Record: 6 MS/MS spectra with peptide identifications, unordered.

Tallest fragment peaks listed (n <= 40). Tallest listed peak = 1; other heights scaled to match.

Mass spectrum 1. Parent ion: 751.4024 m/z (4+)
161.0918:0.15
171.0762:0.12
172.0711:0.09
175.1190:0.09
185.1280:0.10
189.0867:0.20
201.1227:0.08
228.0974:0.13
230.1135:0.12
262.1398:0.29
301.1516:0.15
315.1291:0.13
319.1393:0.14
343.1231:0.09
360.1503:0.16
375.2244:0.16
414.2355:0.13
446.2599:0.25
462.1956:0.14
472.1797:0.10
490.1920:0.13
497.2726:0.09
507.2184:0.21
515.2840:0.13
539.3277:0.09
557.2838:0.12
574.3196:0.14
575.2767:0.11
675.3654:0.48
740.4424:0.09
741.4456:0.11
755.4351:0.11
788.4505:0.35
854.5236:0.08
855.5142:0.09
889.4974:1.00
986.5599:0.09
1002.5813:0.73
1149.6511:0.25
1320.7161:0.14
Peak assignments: 262.1398 = y(2)+ | 375.2244 = y(3)+ | 446.2599 = y(4)+ | 574.3196 = y(5)+ | 675.3654 = y(6)+ | 788.4505 = y(7)+ | 889.4974 = y(8)+ | 1002.5813 = y(9)+ | 1149.6511 = y(10)+ | 1320.7161 = y(12)+ | 161.0918 = int(ST-CO) | 171.0762 = int(ST-H2O) | 172.0711 = int(GN) | 185.1280 = int(AI) | 189.0867 = int(ST) | 230.1135 = int(TQ) | 301.1516 = int(TQA) | 319.1393 = int(GNF) | 360.1503 = int(STGN) | 414.2355 = int(LTQA)
Candidate: [+42.0106]-NGHLLLNSEKMSKSTGNFLTLTQAIDK
How sure: good, 90%
Modifications: acetylation on the N-terminus | Molecular formula: C130H216N36O43S | Calculated mass: 3001.5543 Da | Matched intensity: 70% | Protein's organism: Homo sapiens | Measured neutral mass: 3001.580 Da | Stretches of unproven order: N1-T15, G16-N17, D26-K27

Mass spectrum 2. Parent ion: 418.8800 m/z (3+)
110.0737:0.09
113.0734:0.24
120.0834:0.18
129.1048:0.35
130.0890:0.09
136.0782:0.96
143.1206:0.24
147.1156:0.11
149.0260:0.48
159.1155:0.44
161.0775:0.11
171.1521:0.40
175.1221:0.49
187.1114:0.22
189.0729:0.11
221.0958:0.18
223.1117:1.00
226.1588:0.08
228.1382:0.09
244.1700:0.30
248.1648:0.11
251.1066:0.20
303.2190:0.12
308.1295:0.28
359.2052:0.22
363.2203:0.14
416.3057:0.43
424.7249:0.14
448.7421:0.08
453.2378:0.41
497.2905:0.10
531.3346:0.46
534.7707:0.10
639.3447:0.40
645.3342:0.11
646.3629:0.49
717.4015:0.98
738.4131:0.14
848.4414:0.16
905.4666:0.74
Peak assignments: 175.1221 = y(1)+ | 303.2190 = y(2)+ | 416.3057 = y(3)+ | 531.3346 = y(4)+ | 646.3629 = y(5)+ | 717.4015 = y(6)+ | 359.2052 = y(6)++ | 848.4414 = y(7)+ | 424.7249 = y(7)++ | 905.4666 = y(8)+ | 453.2378 = y(8)++ | 534.7707 = y(9)++ | 187.1114 = b(2)+ | 159.1155 = a(2)+ | 161.0775 = int(GM-CO) | 189.0729 = int(GM) | 221.0958 = int(YG) | 223.1117 = int(SY-CO) | 251.1066 = int(SY) | 308.1295 = int(SYG) | 136.0782 = Imm-Y
Candidate: VSYGMADDLKR
How sure: firm, 99%
Modifications: none | Molecular formula: C53H87N15O18S | Calculated mass: 1253.6074 Da | Matched intensity: 69% | Protein's organism: Homo sapiens | Measured neutral mass: 1253.618 Da | Stretches of unproven order: V1-S2

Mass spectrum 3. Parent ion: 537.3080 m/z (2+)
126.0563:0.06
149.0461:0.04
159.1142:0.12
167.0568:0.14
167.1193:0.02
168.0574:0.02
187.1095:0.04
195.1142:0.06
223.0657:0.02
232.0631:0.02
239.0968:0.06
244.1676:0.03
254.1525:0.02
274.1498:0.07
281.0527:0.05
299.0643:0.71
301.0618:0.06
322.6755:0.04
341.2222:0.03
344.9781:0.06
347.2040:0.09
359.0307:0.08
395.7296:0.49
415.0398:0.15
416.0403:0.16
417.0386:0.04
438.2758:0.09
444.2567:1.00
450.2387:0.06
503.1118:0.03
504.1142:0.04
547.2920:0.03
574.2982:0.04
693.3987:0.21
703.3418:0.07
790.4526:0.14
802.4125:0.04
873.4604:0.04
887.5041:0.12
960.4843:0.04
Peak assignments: 244.1676 = y(2)+ | 341.2222 = y(3)+ | 438.2758 = y(4)+ | 693.3987 = y(7)+ | 347.2040 = y(7)++ | 790.4526 = y(8)+ | 395.7296 = y(8)++ | 887.5041 = y(9)+ | 444.2567 = y(9)++ | 187.1095 = b(2)+ | 547.2920 = b(6)-H2O+ | 159.1142 = a(2)+ | 167.1193 = int(PP-CO) | 195.1142 = int(PP) | 450.2387 = int(PPPSA)
Candidate: SVPPPSAPPPK
How sure: firm, 98%
Modifications: none | Molecular formula: C50H80N12O14 | Calculated mass: 1072.5917 Da | Matched intensity: 55% | Protein's organism: Homo sapiens | Measured neutral mass: 1072.601 Da | Stretches of unproven order: S1-V2, P5-A7, P10-K11

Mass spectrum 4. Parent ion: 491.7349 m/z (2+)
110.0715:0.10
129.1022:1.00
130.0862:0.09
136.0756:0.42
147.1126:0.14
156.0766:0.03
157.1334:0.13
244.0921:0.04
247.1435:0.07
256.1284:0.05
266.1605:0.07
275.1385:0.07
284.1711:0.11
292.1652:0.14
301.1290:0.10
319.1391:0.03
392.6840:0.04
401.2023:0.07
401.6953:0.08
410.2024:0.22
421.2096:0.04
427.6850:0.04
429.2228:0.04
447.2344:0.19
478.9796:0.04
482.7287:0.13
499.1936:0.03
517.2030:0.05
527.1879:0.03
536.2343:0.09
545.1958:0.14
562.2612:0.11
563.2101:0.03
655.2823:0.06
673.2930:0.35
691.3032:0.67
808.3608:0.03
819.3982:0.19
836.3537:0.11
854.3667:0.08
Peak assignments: 147.1126 = y(1)+ | 284.1711 = y(2)+ | 447.2344 = y(3)+ | 562.2612 = y(4)+ | 691.3032 = y(5)+ | 819.3982 = y(6)+ | 410.2024 = y(6)++ | 292.1652 = b(2)+ | 421.2096 = b(3)+ | 536.2343 = b(4)+ | 836.3537 = b(6)+ | 129.1022 = y(1)-H2O+ | 130.0862 = y(1)-NH3+ | 266.1605 = y(2)-H2O+ | 429.2228 = y(3)-H2O+ | 673.2930 = y(5)-H2O+ | 275.1385 = b(2)-NH3+ | 808.3608 = a(6)+ | 482.7287 = prec-H2O++ | 301.1290 = int(YH) | 545.1958 = int(EDYH) | 110.0715 = Imm-H | 136.0756 = Imm-Y
Candidate: YKEDYHK
How sure: firm, 99%
Modifications: none | Molecular formula: C45H63N11O14 | Calculated mass: 981.4556 Da | Matched intensity: 83% | Measured neutral mass: 981.455 Da | Stretches of unproven order: none

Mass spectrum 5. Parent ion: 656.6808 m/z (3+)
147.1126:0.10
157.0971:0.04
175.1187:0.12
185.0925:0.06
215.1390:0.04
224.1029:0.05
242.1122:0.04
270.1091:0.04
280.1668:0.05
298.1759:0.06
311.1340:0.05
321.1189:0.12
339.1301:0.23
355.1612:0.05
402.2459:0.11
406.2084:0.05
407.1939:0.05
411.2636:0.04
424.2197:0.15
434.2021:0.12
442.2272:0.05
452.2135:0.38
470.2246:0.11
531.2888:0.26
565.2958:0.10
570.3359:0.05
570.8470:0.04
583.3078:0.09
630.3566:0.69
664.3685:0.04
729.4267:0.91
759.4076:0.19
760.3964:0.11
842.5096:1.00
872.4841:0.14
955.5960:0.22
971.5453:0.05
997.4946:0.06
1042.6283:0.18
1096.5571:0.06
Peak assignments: 175.1187 = y(1)+ | 402.2459 = y(3)+ | 531.2888 = y(4)+ | 630.3566 = y(5)+ | 729.4267 = y(6)+ | 842.5096 = y(7)+ | 955.5960 = y(8)+ | 1042.6283 = y(9)+ | 157.0971 = int(PS-CO) | 185.0925 = int(PS) | 224.1029 = int(GPS-H2O) | 242.1122 = int(GPS) | 270.1091 = int(DGP) | 280.1668 = int(PSL-H2O) | 298.1759 = int(PSL) | 411.2636 = int(PSLL)
Candidate: TN[+0.9840]PSAGKDGPSLLVVEQVR
How sure: good, 95%
Modifications: deamidation on N2 | Molecular formula: C84H142N24O30 | Calculated mass: 1967.0324 Da | Matched intensity: 62% | Protein's organism: Homo sapiens | Measured neutral mass: 1967.021 Da | Stretches of unproven order: T1-P10, Q17-V18

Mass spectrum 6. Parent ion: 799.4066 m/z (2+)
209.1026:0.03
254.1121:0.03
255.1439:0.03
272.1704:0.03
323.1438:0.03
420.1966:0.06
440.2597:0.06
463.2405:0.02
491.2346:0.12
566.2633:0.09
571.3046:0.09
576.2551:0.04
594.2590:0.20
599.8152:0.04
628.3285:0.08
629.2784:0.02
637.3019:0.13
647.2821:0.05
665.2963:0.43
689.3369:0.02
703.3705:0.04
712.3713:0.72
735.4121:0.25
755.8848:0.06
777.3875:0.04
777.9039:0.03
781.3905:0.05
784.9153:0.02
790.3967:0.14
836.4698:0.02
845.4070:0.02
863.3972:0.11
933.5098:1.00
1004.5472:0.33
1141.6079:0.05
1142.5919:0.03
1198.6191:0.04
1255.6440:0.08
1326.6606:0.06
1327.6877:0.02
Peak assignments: 272.1704 = y(2)+ | 440.2597 = y(4)+ | 735.4121 = y(7)+ | 933.5098 = y(9)+ | 1004.5472 = y(10)+ | 1141.6079 = y(11)+ | 571.3046 = y(11)++ | 1198.6191 = y(12)+ | 599.8152 = y(12)++ | 1255.6440 = y(13)+ | 628.3285 = y(13)++ | 712.3713 = y(15)++ | 755.8848 = y(16)++ | 594.2590 = b(7)+ | 665.2963 = b(8)+ | 863.3972 = b(10)+ | 255.1439 = y(2)-NH3+ | 703.3705 = y(15)-H2O++ | 254.1121 = b(3)-H2O+ | 576.2551 = b(7)-H2O+ | 647.2821 = b(8)-H2O+ | 566.2633 = a(7)+ | 637.3019 = a(8)+ | 790.3967 = prec-H2O++ | 209.1026 = int(HA) | 323.1438 = int(AGGH) | 420.1966 = int(PAGGH) | 491.2346 = int(PAGGHA)
Candidate: SSPAGGHAPTPPTPAPR
How sure: firm, 99%
Modifications: none | Molecular formula: C69H108N22O22 | Calculated mass: 1596.8009 Da | Matched intensity: 93% | Protein's organism: Homo sapiens | Measured neutral mass: 1596.799 Da | Stretches of unproven order: P3-A4, P9-T10, P11-T13, P14-A15, P16-R17

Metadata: The biological material was derived from Homo sapiens. Fragmentation = HCD.